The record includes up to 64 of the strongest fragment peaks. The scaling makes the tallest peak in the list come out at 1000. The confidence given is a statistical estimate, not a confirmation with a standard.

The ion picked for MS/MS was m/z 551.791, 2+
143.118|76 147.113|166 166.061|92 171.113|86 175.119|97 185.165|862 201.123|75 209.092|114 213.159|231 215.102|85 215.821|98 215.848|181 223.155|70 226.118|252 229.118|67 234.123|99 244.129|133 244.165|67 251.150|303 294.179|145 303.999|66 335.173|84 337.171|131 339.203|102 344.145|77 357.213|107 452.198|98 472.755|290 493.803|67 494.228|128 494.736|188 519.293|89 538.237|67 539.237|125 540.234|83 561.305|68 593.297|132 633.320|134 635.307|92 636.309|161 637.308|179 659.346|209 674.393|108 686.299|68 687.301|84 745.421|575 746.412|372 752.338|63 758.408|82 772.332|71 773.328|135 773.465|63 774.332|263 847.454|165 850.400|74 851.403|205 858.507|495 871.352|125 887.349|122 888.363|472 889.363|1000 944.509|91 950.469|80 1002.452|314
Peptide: ASPTLDLTER [0.90]
PTMs: none
Monoisotopic mass: 1101.5666 Da
Explained intensity: 10%
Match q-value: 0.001
Protein: Synaptojanin-1 (SYNJ1, A0A3Q1MIH5)
Position in protein: 1699-1708
Organism: Bos taurus
Residues whose order the peaks leave open: A1-S2, D6-E9
Identified fragments:
- y6, 746.412
- y8^2, 472.755
- y7, 847.454
- y5, 633.320
- y1, 175.119
- y8, 944.509

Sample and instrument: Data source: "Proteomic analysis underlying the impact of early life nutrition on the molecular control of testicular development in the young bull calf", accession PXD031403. Derived from Bos taurus. Experimental condition: material: testes parenchyma. Protease used: trypsin. These are HCD spectra acquired on Q Exactive.